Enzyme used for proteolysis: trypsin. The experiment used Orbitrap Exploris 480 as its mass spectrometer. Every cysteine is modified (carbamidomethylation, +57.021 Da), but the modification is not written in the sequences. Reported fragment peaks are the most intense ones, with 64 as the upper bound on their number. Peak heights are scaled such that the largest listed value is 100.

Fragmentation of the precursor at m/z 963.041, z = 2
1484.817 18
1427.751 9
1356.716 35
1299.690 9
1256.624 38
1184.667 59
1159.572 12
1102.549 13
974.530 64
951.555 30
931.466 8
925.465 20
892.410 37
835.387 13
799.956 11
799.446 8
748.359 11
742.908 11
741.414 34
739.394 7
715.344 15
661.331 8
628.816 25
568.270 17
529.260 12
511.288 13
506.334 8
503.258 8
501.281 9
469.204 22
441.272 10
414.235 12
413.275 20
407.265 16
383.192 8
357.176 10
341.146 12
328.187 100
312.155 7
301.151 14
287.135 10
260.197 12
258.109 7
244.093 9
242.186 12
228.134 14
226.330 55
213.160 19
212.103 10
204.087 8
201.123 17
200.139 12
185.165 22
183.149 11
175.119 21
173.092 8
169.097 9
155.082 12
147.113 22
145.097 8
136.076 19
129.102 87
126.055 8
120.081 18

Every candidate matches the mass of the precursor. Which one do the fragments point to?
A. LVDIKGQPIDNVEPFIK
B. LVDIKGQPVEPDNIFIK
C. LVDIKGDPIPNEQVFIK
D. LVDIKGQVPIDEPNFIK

C, peptide LVDIKGDPIPNEQVFIK. b and y ions with a match: 11 for A, 11 for B, 16 for C and 11 for D.

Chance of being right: 0.99
Marked peaks: 120.08 = immonium F, 129.10 = y1-H2O, 147.11 = y1, 185.17 = a2, 200.14 = internal QV-CO, 212.10 = internal PN, 213.16 = b2, 228.13 = internal QV, 242.19 = y2-H2O, 244.09 = internal NE, 258.11 = internal EQ, 260.20 = y2, 301.15 = internal KGD, 328.19 = b3, 341.15 = internal PNE, 357.18 = internal EQV, 383.19 = internal GDPI, 407.27 = y3, 413.28 = a4, 414.24 = internal DIKG, 441.27 = b4, 469.20 = internal PNEQ, 506.33 = y4, 568.27 = internal PNEQV, 715.34 = internal PNEQVF, 741.41 = b7, 742.91 = y13^2, 799.45 = y14^2, 951.56 = b9, 974.53 = y8, 1184.67 = y10, 1299.69 = y11, 1356.72 = y12, 1484.82 = y13